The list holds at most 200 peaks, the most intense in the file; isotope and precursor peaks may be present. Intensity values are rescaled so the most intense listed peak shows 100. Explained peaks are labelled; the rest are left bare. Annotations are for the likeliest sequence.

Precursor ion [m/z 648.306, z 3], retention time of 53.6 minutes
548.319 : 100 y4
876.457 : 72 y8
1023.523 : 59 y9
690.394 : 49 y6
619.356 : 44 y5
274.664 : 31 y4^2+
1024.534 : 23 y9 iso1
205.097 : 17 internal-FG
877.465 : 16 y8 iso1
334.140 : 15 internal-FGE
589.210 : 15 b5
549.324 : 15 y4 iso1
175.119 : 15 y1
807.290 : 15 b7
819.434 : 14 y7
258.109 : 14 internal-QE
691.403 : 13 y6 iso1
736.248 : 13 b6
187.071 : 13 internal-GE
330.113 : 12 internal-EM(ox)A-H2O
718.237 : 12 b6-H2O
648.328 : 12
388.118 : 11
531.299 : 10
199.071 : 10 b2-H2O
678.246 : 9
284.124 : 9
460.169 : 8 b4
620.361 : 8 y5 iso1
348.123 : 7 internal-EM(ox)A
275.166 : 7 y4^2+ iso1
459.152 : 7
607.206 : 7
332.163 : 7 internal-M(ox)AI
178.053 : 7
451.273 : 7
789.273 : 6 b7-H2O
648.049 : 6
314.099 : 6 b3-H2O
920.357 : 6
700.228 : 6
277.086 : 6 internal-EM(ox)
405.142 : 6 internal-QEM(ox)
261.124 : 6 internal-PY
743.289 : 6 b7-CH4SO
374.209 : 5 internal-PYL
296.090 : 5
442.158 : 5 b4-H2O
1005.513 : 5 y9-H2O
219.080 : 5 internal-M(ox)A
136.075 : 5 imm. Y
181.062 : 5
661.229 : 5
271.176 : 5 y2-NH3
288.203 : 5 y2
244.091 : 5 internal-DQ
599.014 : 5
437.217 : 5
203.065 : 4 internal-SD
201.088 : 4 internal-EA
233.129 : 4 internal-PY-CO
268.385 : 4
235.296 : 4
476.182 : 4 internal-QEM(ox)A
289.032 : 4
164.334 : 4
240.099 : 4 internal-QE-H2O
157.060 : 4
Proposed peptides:
#1 (ac)-SSDQEM(ox)AIFGEAAPYLR, 90%
Modified residues: acetylation on the N-terminus and oxidation on M6
Elemental formula: C84H127N21O30S
Explained intensity: 84%
Backbone bonds with an ion: 12 of 16
Measured neutral mass: 1941.896 Da
Order taken from the database: S1-Q4, P14-Y15

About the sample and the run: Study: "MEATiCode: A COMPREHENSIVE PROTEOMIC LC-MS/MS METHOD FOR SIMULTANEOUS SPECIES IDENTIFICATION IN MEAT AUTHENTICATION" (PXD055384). Protease for the digest: trypsin. The peptide ions were fragmented by HCD; the mass spectrometer was Q Exactive.